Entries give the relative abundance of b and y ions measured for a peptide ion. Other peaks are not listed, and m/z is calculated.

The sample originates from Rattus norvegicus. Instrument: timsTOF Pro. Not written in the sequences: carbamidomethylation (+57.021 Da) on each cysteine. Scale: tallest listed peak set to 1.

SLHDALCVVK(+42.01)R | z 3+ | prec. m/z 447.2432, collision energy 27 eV
#1 m/z: 222.650 | h: 0.02 | annotation: y(3)++
#2 m/z: 262.627 | h: 0.05 | annotation: b(5)++
#3 m/z: 272.184 | h: 0.06 | annotation: y(4)++
#4 m/z: 319.169 | h: 0.03 | annotation: b(6)++
#5 m/z: 338.182 | h: 0.11 | annotation: b(3)+
#6 m/z: 345.224 | h: 0.20 | annotation: y(2)+
#7 m/z: 352.200 | h: 0.06 | annotation: y(5)++
#8 m/z: 399.184 | h: 0.03 | annotation: b(7)++
#9 m/z: 408.742 | h: 0.02 | annotation: y(6)++
#10 m/z: 444.293 | h: 1.00 | annotation: y(3)+
#11 m/z: 453.209 | h: 0.27 | annotation: b(4)+
#12 m/z: 498.253 | h: 0.04 | annotation: b(9)++
#13 m/z: 524.246 | h: 0.59 | annotation: b(5)+
#14 m/z: 543.361 | h: 0.72 | annotation: y(4)+
#15 m/z: 570.303 | h: 0.04 | annotation: y(9)++
#16 m/z: 637.330 | h: 0.50 | annotation: b(6)+
#17 m/z: 703.392 | h: 0.33 | annotation: y(5)+
#18 m/z: 797.361 | h: 0.14 | annotation: b(7)+
#19 m/z: 816.476 | h: 0.05 | annotation: y(6)+
#20 m/z: 887.513 | h: 0.03 | annotation: y(7)+
#21 m/z: 896.429 | h: 0.04 | annotation: b(8)+
#22 m/z: 995.498 | h: 0.02 | annotation: b(9)+
#23 m/z: 1002.540 | h: 0.03 | annotation: y(8)+

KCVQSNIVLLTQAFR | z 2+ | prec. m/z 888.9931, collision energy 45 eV
#1 m/z: 388.201 | h: 0.40 | annotation: b(3)+
#2 m/z: 516.260 | h: 0.38 | annotation: b(4)+
#3 m/z: 622.331 | h: 1.00 | annotation: y(5)+
#4 m/z: 735.415 | h: 0.32 | annotation: y(6)+
#5 m/z: 848.499 | h: 0.06 | annotation: y(7)+
#6 m/z: 929.487 | h: 0.24 | annotation: b(8)+
#7 m/z: 947.567 | h: 0.26 | annotation: y(8)+
#8 m/z: 1155.655 | h: 0.27 | annotation: b(10)+
#9 m/z: 1174.694 | h: 0.24 | annotation: y(10)+
#10 m/z: 1261.726 | h: 0.16 | annotation: y(11)+

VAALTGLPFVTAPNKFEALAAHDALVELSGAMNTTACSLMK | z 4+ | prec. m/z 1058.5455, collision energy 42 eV
#1 m/z: 242.150 | h: 0.66 | annotation: b(3)+
#2 m/z: 278.153 | h: 0.70 | annotation: y(2)+
#3 m/z: 355.234 | h: 1.00 | annotation: b(4)+
#4 m/z: 391.237 | h: 0.57 | annotation: y(3)+
#5 m/z: 456.282 | h: 0.39 | annotation: b(5)+
#6 m/z: 478.269 | h: 0.42 | annotation: y(4)+
#7 m/z: 513.241 | h: 0.88 | annotation: y(9)++
#8 m/z: 513.303 | h: 0.21 | annotation: b(6)+
#9 m/z: 578.762 | h: 1.00 | annotation: y(10)++
#10 m/z: 614.280 | h: 0.68 | annotation: y(11)++
#11 m/z: 626.387 | h: 0.45 | annotation: b(7)+
#12 m/z: 638.300 | h: 0.45 | annotation: y(5)+
#13 m/z: 642.791 | h: 0.73 | annotation: y(12)++
#14 m/z: 686.307 | h: 0.77 | annotation: y(13)++
#15 m/z: 709.337 | h: 0.94 | annotation: y(6)+
#16 m/z: 807.370 | h: 0.87 | annotation: y(15)++
#17 m/z: 810.385 | h: 0.34 | annotation: y(7)+
#18 m/z: 911.432 | h: 0.84 | annotation: y(8)+
#19 m/z: 913.446 | h: 0.70 | annotation: y(17)++
#20 m/z: 969.577 | h: 0.57 | annotation: b(10)+
#21 m/z: 1025.475 | h: 0.92 | annotation: y(9)+
#22 m/z: 1070.625 | h: 0.43 | annotation: b(11)+
#23 m/z: 1156.516 | h: 0.36 | annotation: y(10)+
#24 m/z: 1202.587 | h: 0.60 | annotation: y(23)++
#25 m/z: 1203.644 | h: 0.53 | annotation: b(24)++
#26 m/z: 1227.553 | h: 0.36 | annotation: y(11)+
#27 m/z: 1284.574 | h: 0.50 | annotation: y(12)+
#28 m/z: 1309.721 | h: 0.49 | annotation: b(26)++
#29 m/z: 1371.607 | h: 0.34 | annotation: y(13)+
#30 m/z: 1374.242 | h: 0.65 | annotation: b(27)++
#31 m/z: 1474.300 | h: 0.53 | annotation: b(29)++
#32 m/z: 1538.329 | h: 0.52 | annotation: b(31)++
#33 m/z: 1603.850 | h: 0.50 | annotation: b(32)++

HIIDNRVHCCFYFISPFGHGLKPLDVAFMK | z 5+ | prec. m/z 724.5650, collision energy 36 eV
#1 m/z: 251.150 | h: 0.80 | annotation: b(2)+
#2 m/z: 278.153 | h: 0.69 | annotation: y(2)+
#3 m/z: 364.234 | h: 0.70 | annotation: b(3)+
#4 m/z: 425.222 | h: 0.48 | annotation: y(3)+
#5 m/z: 479.261 | h: 0.43 | annotation: b(4)+
#6 m/z: 573.285 | h: 1.00 | annotation: b(9)++
#7 m/z: 581.339 | h: 0.94 | annotation: y(10)++
#8 m/z: 595.327 | h: 0.38 | annotation: y(5)+
#9 m/z: 609.849 | h: 0.84 | annotation: y(11)++
#10 m/z: 653.301 | h: 0.20 | annotation: b(10)++
#11 m/z: 678.379 | h: 0.66 | annotation: y(12)++
#12 m/z: 706.890 | h: 0.76 | annotation: y(13)++
#13 m/z: 710.354 | h: 0.52 | annotation: y(6)+
#14 m/z: 726.835 | h: 0.60 | annotation: b(11)++
#15 m/z: 780.424 | h: 0.51 | annotation: y(14)++
#16 m/z: 808.366 | h: 0.47 | annotation: b(12)++
#17 m/z: 823.438 | h: 0.54 | annotation: y(7)+
#18 m/z: 828.950 | h: 0.46 | annotation: y(15)++
#19 m/z: 848.474 | h: 0.28 | annotation: b(7)+
#20 m/z: 872.466 | h: 0.78 | annotation: y(16)++
#21 m/z: 881.901 | h: 0.98 | annotation: b(13)++
#22 m/z: 920.491 | h: 0.67 | annotation: y(8)+
#23 m/z: 929.008 | h: 0.60 | annotation: y(17)++
#24 m/z: 938.443 | h: 0.84 | annotation: b(14)++
#25 m/z: 981.959 | h: 0.44 | annotation: b(15)++
#26 m/z: 985.533 | h: 0.56 | annotation: b(8)+
#27 m/z: 1002.542 | h: 0.70 | annotation: y(18)++

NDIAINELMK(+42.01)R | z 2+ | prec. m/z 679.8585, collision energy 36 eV
#1 m/z: 230.077 | h: 0.49 | annotation: b(2)+
#2 m/z: 343.161 | h: 1.00 | annotation: b(3)+
#3 m/z: 345.224 | h: 0.40 | annotation: y(2)+
#4 m/z: 414.198 | h: 0.22 | annotation: b(4)+
#5 m/z: 476.265 | h: 0.33 | annotation: y(3)+
#6 m/z: 527.282 | h: 0.40 | annotation: b(5)+
#7 m/z: 589.349 | h: 0.21 | annotation: y(4)+
#8 m/z: 718.392 | h: 0.54 | annotation: y(5)+
#9 m/z: 770.368 | h: 0.40 | annotation: b(7)+
#10 m/z: 832.435 | h: 0.24 | annotation: y(6)+
#11 m/z: 945.519 | h: 0.66 | annotation: y(7)+
#12 m/z: 1016.556 | h: 0.80 | annotation: y(8)+
#13 m/z: 1129.640 | h: 0.41 | annotation: y(9)+

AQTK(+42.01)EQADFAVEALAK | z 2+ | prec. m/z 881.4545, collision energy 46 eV
#1 m/z: 200.103 | h: 0.25 | annotation: b(2)+
#2 m/z: 218.150 | h: 0.43 | annotation: y(2)+
#3 m/z: 301.151 | h: 0.57 | annotation: b(3)+
#4 m/z: 331.234 | h: 0.48 | annotation: y(3)+
#5 m/z: 402.271 | h: 0.50 | annotation: y(4)+
#6 m/z: 471.256 | h: 0.42 | annotation: b(4)+
#7 m/z: 531.314 | h: 0.62 | annotation: y(5)+
#8 m/z: 600.299 | h: 0.88 | annotation: b(5)+
#9 m/z: 630.382 | h: 0.65 | annotation: y(6)+
#10 m/z: 701.419 | h: 1.00 | annotation: y(7)+
#11 m/z: 728.357 | h: 0.06 | annotation: b(6)+
#12 m/z: 799.394 | h: 0.44 | annotation: b(7)+
#13 m/z: 848.488 | h: 0.31 | annotation: y(8)+
#14 m/z: 914.421 | h: 0.30 | annotation: b(8)+
#15 m/z: 963.515 | h: 0.49 | annotation: y(9)+
#16 m/z: 1034.552 | h: 0.06 | annotation: y(10)+
#17 m/z: 1061.490 | h: 0.36 | annotation: b(9)+
#18 m/z: 1132.527 | h: 0.06 | annotation: b(10)+
#19 m/z: 1162.610 | h: 0.31 | annotation: y(11)+
#20 m/z: 1291.653 | h: 0.33 | annotation: y(12)+
#21 m/z: 1562.806 | h: 0.14 | annotation: y(14)+

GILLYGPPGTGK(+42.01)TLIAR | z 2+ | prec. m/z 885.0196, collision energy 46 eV
#1 m/z: 246.156 | h: 0.54 | annotation: y(2)+
#2 m/z: 284.197 | h: 0.75 | annotation: b(3)+
#3 m/z: 359.240 | h: 0.44 | annotation: y(3)+
#4 m/z: 397.281 | h: 0.48 | annotation: b(4)+
#5 m/z: 472.324 | h: 0.40 | annotation: y(4)+
#6 m/z: 560.344 | h: 0.35 | annotation: b(5)+
#7 m/z: 573.372 | h: 0.87 | annotation: y(5)+
#8 m/z: 617.366 | h: 0.43 | annotation: b(6)+
#9 m/z: 714.419 | h: 0.45 | annotation: b(7)+
#10 m/z: 743.477 | h: 0.37 | annotation: y(6)+
#11 m/z: 800.499 | h: 0.66 | annotation: y(7)+
#12 m/z: 868.493 | h: 0.11 | annotation: b(9)+
#13 m/z: 901.547 | h: 0.25 | annotation: y(8)+
#14 m/z: 958.568 | h: 0.36 | annotation: y(9)+
#15 m/z: 969.540 | h: 0.10 | annotation: b(10)+
#16 m/z: 1026.562 | h: 0.12 | annotation: b(11)+
#17 m/z: 1055.621 | h: 1.00 | annotation: y(10)+
#18 m/z: 1152.674 | h: 0.56 | annotation: y(11)+
#19 m/z: 1209.695 | h: 0.89 | annotation: y(12)+
#20 m/z: 1372.758 | h: 0.14 | annotation: y(13)+
#21 m/z: 1485.842 | h: 0.06 | annotation: y(14)+